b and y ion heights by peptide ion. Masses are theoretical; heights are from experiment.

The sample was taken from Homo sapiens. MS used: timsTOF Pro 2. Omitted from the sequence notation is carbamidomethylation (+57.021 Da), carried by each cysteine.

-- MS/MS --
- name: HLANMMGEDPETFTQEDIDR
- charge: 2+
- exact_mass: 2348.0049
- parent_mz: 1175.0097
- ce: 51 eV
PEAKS
251.150 42 b2
290.146 39 y2
322.187 100 b3
403.230 90 y3
436.230 32 b4
518.257 55 y4
567.271 54 b5
698.311 31 b6
775.358 48 y6
876.406 28 y7
884.375 34 b8
999.402 29 b9
1023.474 12 y8
1350.617 26 y11
1651.708 52 y14

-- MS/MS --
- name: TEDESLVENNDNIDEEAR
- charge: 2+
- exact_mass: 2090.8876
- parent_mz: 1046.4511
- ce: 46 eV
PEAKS
375.199 55 y3
475.167 39 b4
619.268 34 y5
675.283 17 b6
774.352 27 b7
846.395 17 y7
1075.465 41 y9
1318.551 100 y11
1417.619 16 y12

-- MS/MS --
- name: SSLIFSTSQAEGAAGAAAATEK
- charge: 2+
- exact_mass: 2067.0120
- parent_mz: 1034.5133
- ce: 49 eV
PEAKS
288.155 46 b3
377.203 70 y3
401.239 63 b4
448.240 65 y4
519.277 35 y5
548.308 100 b5
590.314 52 y6
635.340 33 b6
718.373 58 y8
736.388 38 b7
789.410 66 y9
823.420 40 b8
860.447 41 y10
917.469 38 y11
1022.515 74 b10
1046.511 22 y12
1117.548 34 y13
1151.558 33 b11
1245.607 28 y14
1332.639 5 y15
1433.687 58 y16

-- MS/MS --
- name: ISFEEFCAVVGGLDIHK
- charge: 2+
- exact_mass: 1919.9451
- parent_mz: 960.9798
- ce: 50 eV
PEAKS
397.256 38 y3
477.234 66 b4
512.283 62 y4
606.277 35 b5
682.388 72 y6
739.410 100 y7
753.345 59 b6
838.478 52 y8
913.376 20 b7
937.547 39 y9
984.413 41 b8
1008.584 23 y10
1083.482 45 b9
1168.614 49 y11
1315.683 39 y12
1444.725 38 y13

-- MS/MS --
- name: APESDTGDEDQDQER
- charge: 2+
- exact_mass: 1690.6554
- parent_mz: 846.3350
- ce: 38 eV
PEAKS
298.140 92 b3
304.162 78 y2
432.220 88 y3
500.199 44 b5
601.246 91 b6
658.268 98 b7
675.306 100 y5
773.295 35 b8
790.333 26 y6
919.375 65 y7
1091.424 65 y9
1145.423 90 b11
1192.471 49 y10
1307.498 32 y11
1394.530 72 y12

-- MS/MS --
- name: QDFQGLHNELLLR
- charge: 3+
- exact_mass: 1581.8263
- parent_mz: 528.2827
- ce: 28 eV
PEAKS
288.203 58 y2
401.287 15 y3
447.761 73 y7(2+)
514.371 67 y4
532.814 100 y9(2+)
596.844 89 y10(2+)
643.414 74 y5
670.378 50 y11(2+)
727.891 43 y12(2+)
757.457 99 y6
826.384 22 b7
894.516 58 y7
1064.621 39 y9
1069.470 27 b9
1182.554 38 b10

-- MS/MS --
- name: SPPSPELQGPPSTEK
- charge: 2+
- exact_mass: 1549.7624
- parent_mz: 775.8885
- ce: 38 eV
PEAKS
369.177 100 b4
466.230 23 b5
658.341 32 y6
715.362 19 y7
836.415 16 b8
843.421 14 y8
893.436 29 b9
956.505 20 y9
990.489 27 b10
1087.542 45 b11
1182.600 42 y11
1269.632 34 y12
1366.685 22 y13

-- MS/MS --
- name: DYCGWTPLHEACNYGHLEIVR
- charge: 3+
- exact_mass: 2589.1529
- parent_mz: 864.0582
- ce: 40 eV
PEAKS
274.187 52 y2
387.271 38 y3
412.243 100 y7(2+)
439.128 40 b3
496.150 26 b4
516.314 33 y4
629.398 4 y5
682.229 36 b5
745.795 70 b12(2+)
766.457 32 y6
783.277 9 b6
799.381 70 y13(2+)
823.478 41 y7
904.449 74 y15(2+)
954.973 71 y16(2+)
981.388 23 b16(2+)
986.542 43 y8
1048.013 59 y17(2+)
1076.523 79 y18(2+)
1100.585 37 y9
1130.472 72 b9
1156.539 33 y19(2+)
1331.652 23 y11
1460.695 29 y12

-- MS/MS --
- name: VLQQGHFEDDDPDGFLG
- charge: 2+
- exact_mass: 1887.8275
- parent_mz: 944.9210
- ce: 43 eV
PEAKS
336.192 18 y3
341.218 20 b3
605.293 100 y6
663.357 35 b6
720.320 33 y7
939.468 30 b8
1054.495 17 b9
1284.549 19 b11

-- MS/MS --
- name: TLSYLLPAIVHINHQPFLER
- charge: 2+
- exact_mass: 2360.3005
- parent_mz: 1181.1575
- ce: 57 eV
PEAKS
465.234 47 b4
564.314 100 y4
578.318 83 b5
661.367 47 y5
788.455 37 b7
789.425 85 y6
859.492 37 b8
926.484 63 y7
1040.527 77 y8
1290.670 45 y10
1321.788 60 b12
1670.912 17 y14